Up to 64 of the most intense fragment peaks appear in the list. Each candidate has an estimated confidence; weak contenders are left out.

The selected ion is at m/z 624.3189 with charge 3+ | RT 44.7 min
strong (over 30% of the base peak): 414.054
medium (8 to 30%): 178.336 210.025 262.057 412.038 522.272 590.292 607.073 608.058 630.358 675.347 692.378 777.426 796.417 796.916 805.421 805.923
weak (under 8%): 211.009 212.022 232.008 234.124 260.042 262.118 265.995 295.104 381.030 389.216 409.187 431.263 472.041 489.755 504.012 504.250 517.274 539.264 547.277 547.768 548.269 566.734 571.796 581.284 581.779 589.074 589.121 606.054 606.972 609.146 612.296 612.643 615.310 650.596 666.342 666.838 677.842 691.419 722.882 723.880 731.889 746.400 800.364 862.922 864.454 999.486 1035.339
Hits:
  NFFIGLSNNSFLNNAAK [99%]
Mods: none
Molecular formula: C85H127N23O25
Matched intensity: 36%
Bond coverage: 9 of 16
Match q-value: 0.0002
Residues the ladder does not order: N1-F2, G5-L6, S7-N8, N13-K17
Interpreted peaks:
m/z 590.292: y11++
m/z 692.378: b6
m/z 805.923: y15++ iso1
m/z 675.347: y13++
m/z 796.916: y15-NH3++
m/z 630.358: y6
m/z 777.426: y7
m/z 805.421: y15++
m/z 796.417: y15-H2O++
m/z 522.272: b4
m/z 666.838: y13-NH3++
m/z 409.187: b3
m/z 517.274: y5
m/z 731.889: y14++
m/z 581.779: y11-NH3++
m/z 666.342: y13-H2O++
m/z 722.882: y14-H2O++
m/z 262.118: b2
m/z 431.263: internal-FIGL
m/z 489.755: y9++
m/z 234.124: a2
m/z 864.454: y8
m/z 581.284: y11-H2O++
m/z 389.216: y7++

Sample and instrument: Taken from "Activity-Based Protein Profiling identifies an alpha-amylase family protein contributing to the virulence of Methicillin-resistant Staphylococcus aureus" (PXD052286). The material is from Staphylococcus aureus. Conditions of this sample: strain: USA300 JE2; material: cells; medium: tryptic soy agar with 100 mM MgCl2; time: 24 h growth; extract: streptavidin enrichment of probe-labelled proteins. Digestion of the proteins employed trypsin. The spectra come from LTQ Orbitrap, and fragmentation was by CID.